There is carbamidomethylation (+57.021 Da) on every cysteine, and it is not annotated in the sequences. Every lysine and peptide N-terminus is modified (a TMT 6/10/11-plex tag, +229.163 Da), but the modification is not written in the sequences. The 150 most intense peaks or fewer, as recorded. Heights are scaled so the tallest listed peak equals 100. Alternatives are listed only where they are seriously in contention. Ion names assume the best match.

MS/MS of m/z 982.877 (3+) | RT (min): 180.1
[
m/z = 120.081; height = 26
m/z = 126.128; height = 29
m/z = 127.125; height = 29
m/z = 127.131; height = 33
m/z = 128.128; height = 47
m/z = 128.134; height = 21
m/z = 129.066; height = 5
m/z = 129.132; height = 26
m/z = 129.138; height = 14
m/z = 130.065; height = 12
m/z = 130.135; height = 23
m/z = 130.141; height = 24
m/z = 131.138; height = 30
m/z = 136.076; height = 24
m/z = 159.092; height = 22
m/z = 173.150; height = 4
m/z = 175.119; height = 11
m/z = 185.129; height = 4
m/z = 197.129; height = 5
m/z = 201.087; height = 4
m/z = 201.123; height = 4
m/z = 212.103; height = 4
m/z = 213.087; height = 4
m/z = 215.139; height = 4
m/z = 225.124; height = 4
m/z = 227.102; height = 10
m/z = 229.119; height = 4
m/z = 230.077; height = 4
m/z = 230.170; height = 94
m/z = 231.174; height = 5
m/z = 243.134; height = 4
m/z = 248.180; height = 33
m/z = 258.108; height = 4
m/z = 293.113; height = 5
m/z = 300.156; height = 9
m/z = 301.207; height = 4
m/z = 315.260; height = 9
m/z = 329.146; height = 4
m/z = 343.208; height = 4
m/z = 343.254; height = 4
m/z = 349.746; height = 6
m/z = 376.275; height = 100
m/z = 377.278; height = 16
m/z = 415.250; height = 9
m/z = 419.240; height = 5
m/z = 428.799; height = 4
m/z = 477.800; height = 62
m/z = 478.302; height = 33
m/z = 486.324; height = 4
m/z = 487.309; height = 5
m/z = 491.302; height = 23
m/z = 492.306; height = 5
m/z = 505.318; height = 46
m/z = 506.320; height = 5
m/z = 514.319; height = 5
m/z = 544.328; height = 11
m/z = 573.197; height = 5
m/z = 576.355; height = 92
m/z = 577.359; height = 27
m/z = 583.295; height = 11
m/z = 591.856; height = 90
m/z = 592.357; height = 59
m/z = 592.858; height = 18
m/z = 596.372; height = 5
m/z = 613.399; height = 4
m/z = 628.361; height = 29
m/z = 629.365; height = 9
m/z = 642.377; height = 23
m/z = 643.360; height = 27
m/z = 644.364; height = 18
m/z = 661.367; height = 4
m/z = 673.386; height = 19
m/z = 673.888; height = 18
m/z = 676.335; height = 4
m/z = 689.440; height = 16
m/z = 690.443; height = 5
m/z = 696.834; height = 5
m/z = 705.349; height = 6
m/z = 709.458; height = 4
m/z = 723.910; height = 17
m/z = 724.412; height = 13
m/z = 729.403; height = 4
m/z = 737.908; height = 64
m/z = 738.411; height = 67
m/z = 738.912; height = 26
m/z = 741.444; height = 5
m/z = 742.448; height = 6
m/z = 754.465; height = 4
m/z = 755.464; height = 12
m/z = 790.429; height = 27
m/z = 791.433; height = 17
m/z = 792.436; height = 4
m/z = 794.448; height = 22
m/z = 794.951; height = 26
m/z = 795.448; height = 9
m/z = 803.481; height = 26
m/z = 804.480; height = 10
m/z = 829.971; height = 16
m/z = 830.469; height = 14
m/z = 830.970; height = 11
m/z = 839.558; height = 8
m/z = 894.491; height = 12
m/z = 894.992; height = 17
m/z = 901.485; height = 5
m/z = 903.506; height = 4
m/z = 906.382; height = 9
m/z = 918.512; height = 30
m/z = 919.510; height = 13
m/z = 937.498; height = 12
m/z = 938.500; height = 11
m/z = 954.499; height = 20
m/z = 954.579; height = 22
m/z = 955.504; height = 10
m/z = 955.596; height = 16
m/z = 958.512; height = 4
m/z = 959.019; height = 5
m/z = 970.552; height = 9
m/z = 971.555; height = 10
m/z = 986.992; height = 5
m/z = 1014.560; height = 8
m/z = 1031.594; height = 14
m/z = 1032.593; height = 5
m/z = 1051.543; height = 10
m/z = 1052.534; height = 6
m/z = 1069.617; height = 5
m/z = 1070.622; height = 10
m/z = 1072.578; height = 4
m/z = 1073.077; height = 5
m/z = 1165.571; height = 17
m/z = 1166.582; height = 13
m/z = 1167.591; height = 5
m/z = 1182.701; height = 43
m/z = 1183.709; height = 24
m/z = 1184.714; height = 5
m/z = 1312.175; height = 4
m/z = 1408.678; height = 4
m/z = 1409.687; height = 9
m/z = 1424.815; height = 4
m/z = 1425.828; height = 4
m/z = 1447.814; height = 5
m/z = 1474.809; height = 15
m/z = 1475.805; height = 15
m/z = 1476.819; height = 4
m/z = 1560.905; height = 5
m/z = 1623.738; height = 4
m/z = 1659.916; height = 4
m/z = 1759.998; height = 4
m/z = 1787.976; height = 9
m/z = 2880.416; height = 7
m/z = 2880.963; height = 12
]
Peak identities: 126.13 -> tag reporter, 127.13 -> tag reporter, 127.13 -> tag reporter, 128.13 -> tag reporter, 128.13 -> tag reporter, 129.13 -> tag reporter, 129.14 -> tag reporter, 130.14 -> tag reporter, 130.14 -> tag reporter, 131.14 -> tag reporter, 136.08 -> Imm-Y, 185.13 -> int LA, 201.09 -> int AE, 201.12 -> int LD-28, 215.14 -> int EL-28, 225.12 -> int EL-18, 229.12 -> int LD, 230.08 -> int DN, 230.17 -> tag ion, 231.17 -> tag ion 13C, 243.13 -> int EL, 258.11 -> int EQ, 293.11 -> int YE, 329.15 -> int AEQ, 376.28 -> y1, 377.28 -> y1 13C, 477.80 -> b6^2, 478.30 -> b6^2 13C, 487.31 -> y2-18, 505.32 -> y2, 506.32 -> y2 13C, 576.36 -> y3, 577.36 -> y3 13C, 591.86 -> b8^2, 592.36 -> b8^2 13C, 592.86 -> b8^2 13C2, 596.37 -> b3-17, 613.40 -> b3, 673.39 -> b9^2, 673.89 -> b9^2 13C, 689.44 -> y4, 690.44 -> y4 13C, 709.46 -> b4-17, 729.40 -> b10-17^2, 737.91 -> b10^2, 738.41 -> b10^2 13C, 738.91 -> b10^2 13C2, 794.45 -> b11^2, 794.95 -> b11^2 13C, 795.45 -> b11^2 13C2, 803.48 -> y5, 804.48 -> y5 13C, 829.97 -> b12^2, 830.47 -> b12^2 13C, 830.97 -> b12^2 13C2, 839.56 -> b5, 894.49 -> b13^2, 894.99 -> b13^2 13C, 901.49 -> y6-17, 918.51 -> y6, 919.51 -> y6 13C, 958.51 -> b14^2, 959.02 -> b14^2 13C, 1014.56 -> y7-17, 1031.59 -> y7, 1032.59 -> y7 13C, 1072.58 -> b16^2, 1073.08 -> b16^2 13C, 1182.70 -> b8, 1183.71 -> b8 13C, 1184.71 -> b8 13C2, 1474.81 -> b10, 1475.81 -> b10 13C, 1476.82 -> b10 13C2, 1787.98 -> b13
Peptide call: RLNLLDLDYELAEQLDNIAEK
Probability correct: 99%
Chemical formula: C125[13C]8H218N30[15N]2O42
Explained intensity: 69%
Backbone bonds with an ion: 16 of 20
From protein: Collagen alpha-3(VI) chain (COL6A3, P12111)
Location: 2007-2027
Protein's organism: Homo sapiens
Specificity: one end was not made by the enzyme
Order not fixed by the main ion series: R1-N3, L7-D8

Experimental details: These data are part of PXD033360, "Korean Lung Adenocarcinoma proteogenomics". In terms of species, the sample is from Homo sapiens. Recorded for this sample: material: lung tissue; clinical group: never-smoker lung adenocarcinoma without EGFR or ALK alteration; extract: tryptic peptides, high-pH reversed-phase fraction, global proteome; fraction: 18. Protease used: trypsin. Recorded with HCD fragmentation (instrument: Q Exactive).